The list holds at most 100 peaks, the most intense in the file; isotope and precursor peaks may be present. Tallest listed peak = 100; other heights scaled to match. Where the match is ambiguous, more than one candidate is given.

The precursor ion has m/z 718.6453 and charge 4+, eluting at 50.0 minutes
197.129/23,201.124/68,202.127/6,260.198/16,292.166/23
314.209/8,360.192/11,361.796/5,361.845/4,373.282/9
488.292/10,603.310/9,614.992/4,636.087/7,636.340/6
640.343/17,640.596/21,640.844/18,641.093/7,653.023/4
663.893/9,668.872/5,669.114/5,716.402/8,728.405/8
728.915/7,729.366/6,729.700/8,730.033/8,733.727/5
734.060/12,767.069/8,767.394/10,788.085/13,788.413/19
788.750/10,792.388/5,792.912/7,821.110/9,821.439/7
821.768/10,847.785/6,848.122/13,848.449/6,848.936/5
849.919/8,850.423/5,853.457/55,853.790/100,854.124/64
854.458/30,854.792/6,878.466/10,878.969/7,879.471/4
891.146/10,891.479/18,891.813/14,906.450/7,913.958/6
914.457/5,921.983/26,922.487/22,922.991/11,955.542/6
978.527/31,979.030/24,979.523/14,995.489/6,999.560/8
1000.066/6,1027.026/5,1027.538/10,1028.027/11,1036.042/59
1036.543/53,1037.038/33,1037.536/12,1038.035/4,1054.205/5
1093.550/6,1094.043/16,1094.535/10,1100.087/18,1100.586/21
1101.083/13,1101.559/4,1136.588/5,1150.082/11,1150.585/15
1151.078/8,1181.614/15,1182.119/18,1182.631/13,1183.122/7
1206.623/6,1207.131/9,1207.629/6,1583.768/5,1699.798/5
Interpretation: SLLPVYKDLSGNEESKRPENLEILK, 0.99
Error: +4.6 ppm | Precursor neutral mass: 2870.552 Da | Stretches of unproven order: S1-L2, G11-E13, S15-R17, P18-E22, L24-K25
Annotated peaks: 853.79: y22³⁺ isotope, 201.12: b2, 854.12: y22³⁺ 2nd isotope, 1036.04: y18²⁺, 853.46: y22³⁺, 1036.54: y18²⁺ isotope, 1037.04: y18²⁺ 2nd isotope, 978.53: y17²⁺, 854.46: y22³⁺ 3rd isotope, 921.98: y16²⁺, 979.03: y17²⁺ isotope, 197.13: internal PV, 292.17: internal YK, 922.49: y16²⁺ isotope, 1100.59: y19²⁺ isotope, 640.60: y22⁴⁺ isotope, 788.41: y20³⁺ isotope, 640.84: y22⁴⁺ 2nd isotope, 1182.12: y20²⁺ isotope, 891.48: y23³⁺ isotope, 1100.09: y19²⁺, 640.34: y22⁴⁺, 260.20: y2, 1181.61: y20²⁺, 891.81: y23³⁺ 2nd isotope, 979.52: y17²⁺ 2nd isotope, 1182.63: y20²⁺ 2nd isotope, 1101.08: y19²⁺ 2nd isotope, 788.09: y20³⁺, 1037.54: y18²⁺ 3rd isotope, 360.19: internal PVY, 922.99: y16²⁺ 2nd isotope, 878.47: y15²⁺, 891.15: y23³⁺, 821.77: y21³⁺ 2nd isotope, 788.75: y20³⁺ 2nd isotope, 488.29: internal PVYK, 1027.54: y18-NH3²⁺, 373.28: y3, 821.11: y21³⁺, 663.89: y11²⁺, 314.21: b3, 728.41: y12²⁺, 716.40: internal PVYKDL, 821.44: y21³⁺ isotope, 878.97: y15²⁺ isotope, 641.09: y22⁴⁺ 3rd isotope, 202.13: b2 isotope, 955.54: y8, 1027.03: y18-H2O²⁺, 733.73: y19³⁺, 879.47: y15²⁺ 2nd isotope, 614.99: y16³⁺

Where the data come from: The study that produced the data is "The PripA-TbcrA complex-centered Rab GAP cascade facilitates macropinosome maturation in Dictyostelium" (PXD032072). Sample origin: Dictyostelium discoideum. The enzyme used for digestion was trypsin. Peptides were fragmented with HCD and the spectra were recorded on Q Exactive.